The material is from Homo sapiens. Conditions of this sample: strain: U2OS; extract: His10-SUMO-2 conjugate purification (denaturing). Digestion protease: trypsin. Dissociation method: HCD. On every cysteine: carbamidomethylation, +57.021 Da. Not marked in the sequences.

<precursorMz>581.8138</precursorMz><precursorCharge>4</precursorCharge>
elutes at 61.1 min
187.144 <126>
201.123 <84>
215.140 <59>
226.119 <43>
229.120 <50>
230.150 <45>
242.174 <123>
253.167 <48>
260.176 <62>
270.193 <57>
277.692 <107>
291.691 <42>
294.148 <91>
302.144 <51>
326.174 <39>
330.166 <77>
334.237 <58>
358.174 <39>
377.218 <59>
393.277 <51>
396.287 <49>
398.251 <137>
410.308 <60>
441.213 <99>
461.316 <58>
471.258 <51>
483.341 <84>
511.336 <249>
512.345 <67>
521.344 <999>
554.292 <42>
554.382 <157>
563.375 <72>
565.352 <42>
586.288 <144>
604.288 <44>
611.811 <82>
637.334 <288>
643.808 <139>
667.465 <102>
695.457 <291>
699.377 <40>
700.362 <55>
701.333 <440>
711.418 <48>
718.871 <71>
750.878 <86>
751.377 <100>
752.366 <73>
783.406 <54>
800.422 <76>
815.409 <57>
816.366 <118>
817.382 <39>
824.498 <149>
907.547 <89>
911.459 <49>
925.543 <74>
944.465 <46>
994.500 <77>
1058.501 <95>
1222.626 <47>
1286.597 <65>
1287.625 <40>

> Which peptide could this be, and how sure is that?
LRQLALETIDINKDPYFM[+15.9949]K
Certainty: very strong, 99%

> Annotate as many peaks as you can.
187.144 -> internal TI-CO, 201.123 -> internal ID-CO, 215.140 -> internal TI, 229.120 -> internal ID, 230.150 -> y2-CH4SO, 253.167 -> b2-NH3, 270.193 -> b2, 291.691 -> b5++, 294.148 -> y2, 330.166 -> internal TID, 358.174 -> internal NKD, 377.218 -> y3-CH4SO, 398.251 -> b3, 441.213 -> y3, 471.258 -> internal DINK, 483.341 -> a4, 511.336 -> b4, 554.292 -> y9-CH4SO++, 565.352 -> b5-NH3, 586.288 -> y9++, 604.288 -> y4, 611.811 -> y10-CH4SO++, 637.334 -> y5-CH4SO, 643.808 -> y10++, 667.465 -> a6, 695.457 -> b6, 700.362 -> y11++, 701.333 -> y5, 718.871 -> y12-CH4SO++, 750.878 -> y12++, 751.377 -> y12++ isotope, 752.366 -> y6-CH4SO, 815.409 -> y13++, 816.366 -> y6, 824.498 -> b7, 907.547 -> b8-H2O, 925.543 -> b8, 944.465 -> y7, 994.500 -> y8-CH4SO, 1058.501 -> y8, 1286.597 -> y10

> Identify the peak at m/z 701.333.
m/z 701.333 represents y5, namely the last 5 residues (PYFMK), charge 1+.